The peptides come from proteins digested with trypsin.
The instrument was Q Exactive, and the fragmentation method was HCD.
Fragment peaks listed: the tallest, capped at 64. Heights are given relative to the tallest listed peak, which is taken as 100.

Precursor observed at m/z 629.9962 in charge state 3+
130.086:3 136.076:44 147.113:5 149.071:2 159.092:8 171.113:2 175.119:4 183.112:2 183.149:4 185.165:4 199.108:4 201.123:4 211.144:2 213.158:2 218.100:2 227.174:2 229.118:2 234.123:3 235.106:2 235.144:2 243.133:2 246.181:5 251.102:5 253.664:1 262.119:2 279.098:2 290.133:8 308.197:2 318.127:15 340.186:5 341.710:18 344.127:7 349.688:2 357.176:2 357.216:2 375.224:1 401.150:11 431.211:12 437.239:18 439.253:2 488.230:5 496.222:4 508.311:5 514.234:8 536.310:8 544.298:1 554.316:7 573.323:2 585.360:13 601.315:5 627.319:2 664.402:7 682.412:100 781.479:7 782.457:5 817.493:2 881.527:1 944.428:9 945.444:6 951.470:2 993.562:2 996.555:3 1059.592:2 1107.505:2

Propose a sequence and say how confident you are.
#1 WMILGPMDYVPPIEVK 0.99

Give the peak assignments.
147.113: y1
246.181: y2
375.224: y3
585.360: y5
682.412: y6
341.710: y6^2
781.479: y7
318.127: b2
431.211: b3
544.298: b4
601.315: b5
944.428: b8
1107.505: b9
130.086: y1-17
357.216: y3-18
664.402: y6-18
290.133: a2
573.323: a5
171.113: internal-LG
183.149: internal-PI-28
201.123: internal-EV-28
211.144: internal-PI
227.174: internal-IL
229.118: internal-EV
243.133: internal-IE
251.102: internal-DY-28
279.098: internal-DY
308.197: internal-PPI
340.186: internal-PIE
344.127: internal-PMD
401.150: internal-GPMD
437.239: internal-PPIE
439.253: internal-PIEV
536.310: internal-PPIEV
136.076: imm Y
159.092: imm W